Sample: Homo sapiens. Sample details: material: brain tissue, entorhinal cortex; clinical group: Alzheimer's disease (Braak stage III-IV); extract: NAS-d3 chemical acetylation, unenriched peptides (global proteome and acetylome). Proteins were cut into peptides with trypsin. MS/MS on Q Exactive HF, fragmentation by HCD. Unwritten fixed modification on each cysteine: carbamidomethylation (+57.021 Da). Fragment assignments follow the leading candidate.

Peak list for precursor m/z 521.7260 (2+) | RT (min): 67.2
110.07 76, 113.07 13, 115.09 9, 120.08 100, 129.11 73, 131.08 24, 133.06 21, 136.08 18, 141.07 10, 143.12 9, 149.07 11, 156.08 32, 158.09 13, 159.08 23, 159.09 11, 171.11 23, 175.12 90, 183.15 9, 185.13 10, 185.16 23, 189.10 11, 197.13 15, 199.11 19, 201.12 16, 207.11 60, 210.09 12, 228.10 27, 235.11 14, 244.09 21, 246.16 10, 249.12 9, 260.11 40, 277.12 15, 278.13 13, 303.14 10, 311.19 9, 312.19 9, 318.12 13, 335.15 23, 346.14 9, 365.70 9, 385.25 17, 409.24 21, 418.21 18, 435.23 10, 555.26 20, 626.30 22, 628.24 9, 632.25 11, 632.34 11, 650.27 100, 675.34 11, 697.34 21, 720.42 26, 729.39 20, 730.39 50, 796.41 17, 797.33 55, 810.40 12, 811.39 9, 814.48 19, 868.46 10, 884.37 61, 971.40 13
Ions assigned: 120.08 is imm(F) | 131.08 is a2 | 141.07 is b2-H2O | 158.09 is y1-NH3 | 159.08 is b2 | 159.09 is imm(W) | 175.12 is y1 | 228.10 is b3-H2O | 318.12 is y2-NH3 | 335.15 is y2 | 632.25 is y4-H2O | 650.27 is y4 | 797.33 is y5 | 884.37 is y6 | 971.40 is y7
Proposed sequence: ASSFEWCR
Estimated probability: 99%
Not ruled out: none
Calculated mass: 1041.4338 Da
Precursor mass error: +3.5 ppm
Explained intensity: 38%
Protein match: F-box only protein 2 (FBXO2, Q9UK22)
Position in protein: 170-177
Taxon: Homo sapiens
Observed mass: 1041.437 Da
Specificity: one end was not made by the enzyme
Order taken from the database: E5-W6